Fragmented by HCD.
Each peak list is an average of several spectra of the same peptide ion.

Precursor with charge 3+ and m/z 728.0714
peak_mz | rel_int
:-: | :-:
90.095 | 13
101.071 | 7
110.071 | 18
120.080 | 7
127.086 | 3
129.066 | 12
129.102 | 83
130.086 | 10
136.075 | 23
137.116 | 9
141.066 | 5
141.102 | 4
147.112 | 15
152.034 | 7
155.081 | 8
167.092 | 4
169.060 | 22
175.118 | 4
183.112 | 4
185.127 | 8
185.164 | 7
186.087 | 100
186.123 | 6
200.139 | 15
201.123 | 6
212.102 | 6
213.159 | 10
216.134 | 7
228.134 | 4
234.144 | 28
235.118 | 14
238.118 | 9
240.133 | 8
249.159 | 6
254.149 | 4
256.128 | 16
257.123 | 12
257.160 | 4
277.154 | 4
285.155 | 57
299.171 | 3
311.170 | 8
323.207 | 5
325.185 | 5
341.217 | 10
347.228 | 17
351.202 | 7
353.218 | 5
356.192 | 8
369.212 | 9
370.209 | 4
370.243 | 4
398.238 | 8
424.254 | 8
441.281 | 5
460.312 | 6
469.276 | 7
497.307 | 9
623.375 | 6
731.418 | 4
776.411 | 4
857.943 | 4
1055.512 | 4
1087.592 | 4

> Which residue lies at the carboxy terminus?
The residue is lysine (K).

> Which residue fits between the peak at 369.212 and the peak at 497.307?
A difference of 128.095 is observed; it matches lysine (K), residue mass 128.095.

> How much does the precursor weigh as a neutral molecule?
The neutral mass is 2181.192 Da, from (m/z − 1.00728) × 3.

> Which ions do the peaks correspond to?
- 147.112: y1 +K
- 234.144: y2 +S
- 347.228: y3 +L
- 460.312: y4 +I
- 623.375: y5 +Y
- 155.081: b2 +PG
- 256.128: b3 +T
- 369.212: b4 +I
- 497.307: b5 +K
- 249.159: b5 2+
- 731.418: b7 +PH
- 129.102: y1-H2O
- 130.086: y1-NH3
- 216.134: y2-H2O
- 238.118: b3-H2O
- 351.202: b4-H2O
- 127.086: a2
- 228.134: a3
- 341.217: a4
- 110.071: imm H
- 120.080: imm F
- 136.075: imm Y
- 370.209: b4 isotope

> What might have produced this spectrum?
PGTIKPHTK(+8.01)FESEVYILSK [99%]

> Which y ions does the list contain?
y1, y2, y3, y4 and y5.